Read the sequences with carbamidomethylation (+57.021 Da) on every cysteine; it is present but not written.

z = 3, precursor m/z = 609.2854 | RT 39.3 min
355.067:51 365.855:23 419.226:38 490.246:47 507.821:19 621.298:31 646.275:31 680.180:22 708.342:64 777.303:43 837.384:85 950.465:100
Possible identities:
1) SSEDVQMVIESMASQGK, 0.90
PTMs: none; Mass error: +6.0 ppm; Bond coverage: 7 of 16; Specificity: one end was not made by the enzyme; Residues whose order the peaks leave open: S1-Q6, M12-A13, S14-K17
Identified fragments:
419.226	y4
621.298	y6
708.342	y7
837.384	y8
950.465	y9
646.275	b6
777.303	b7

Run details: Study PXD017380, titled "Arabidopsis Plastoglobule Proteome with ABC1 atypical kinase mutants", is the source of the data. Organism of origin: Arabidopsis thaliana. The sample: strain: Col-0; time: 2.5 weeks growth; medium: soil, 16 hour photoperiod. Proteins were subjected to digestion with trypsin. The spectra were recorded on Q Exactive.